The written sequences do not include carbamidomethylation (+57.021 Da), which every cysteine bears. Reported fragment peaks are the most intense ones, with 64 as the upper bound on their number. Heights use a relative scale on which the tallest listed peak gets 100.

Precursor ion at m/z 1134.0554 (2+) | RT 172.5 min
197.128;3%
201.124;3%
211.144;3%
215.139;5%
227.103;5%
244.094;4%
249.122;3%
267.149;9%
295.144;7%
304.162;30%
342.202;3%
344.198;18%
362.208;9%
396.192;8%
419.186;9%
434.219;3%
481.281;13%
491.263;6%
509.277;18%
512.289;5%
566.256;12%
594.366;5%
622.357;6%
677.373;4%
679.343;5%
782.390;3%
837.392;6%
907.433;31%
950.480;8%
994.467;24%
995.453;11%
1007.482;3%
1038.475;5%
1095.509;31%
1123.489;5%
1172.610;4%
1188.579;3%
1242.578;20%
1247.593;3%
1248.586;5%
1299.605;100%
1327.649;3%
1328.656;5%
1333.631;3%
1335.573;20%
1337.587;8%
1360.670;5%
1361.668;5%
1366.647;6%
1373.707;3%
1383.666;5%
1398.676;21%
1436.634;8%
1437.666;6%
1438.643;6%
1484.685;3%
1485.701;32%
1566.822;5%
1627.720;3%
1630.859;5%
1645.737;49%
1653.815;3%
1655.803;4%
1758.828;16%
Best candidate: LTFFICSVGFTSPMLFDER
Probability: 99%
Modifications: only the fixed ones; Chemical formula: C105H155N23O29S2; Precursor error: +7.1 ppm; Explained intensity: 76%; Backbone bonds with an ion: 15 of 18; Protein: E3 ubiquitin-protein ligase HUWE1 (HUWE1, Q7Z6Z7); Location: 1128-1146; Organism: Homo sapiens; Order taken from the database: L1-T2, P13-M14, E18-R19
Explained peaks: 1299.605 [y11] | 1645.737 [y14] | 1485.701 [y13] | 1095.509 [y9] | 907.433 [y7] | 304.162 [y2] | 994.467 [y8] | 1398.676 [y12] | 1242.578 [y10] | 344.198 [b3-H2O] | 509.277 [b4] | 1758.828 [y15] | 481.281 [a4] | 566.256 [y4] | 267.149 [int. FF-CO] | 362.208 [b3] | 419.186 [y3] | 950.480 [b8-H2O] | 396.192 [int. TFF] | 295.144 [int. FF] | 622.357 [b5] | 491.263 [b4-H2O] | 215.139 [b2] | 679.343 [y5] | 1361.668 [b12 M+1] | 1360.670 [b12] | 594.366 [a5] | 197.128 [b2-H2O] | 782.390 [b6] | 249.122 [int. TF] | 1627.720 [y14-H2O]

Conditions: The analysed material came from Homo sapiens. The protein sample was treated with trypsin for digestion. Fragmentation was done with HCD.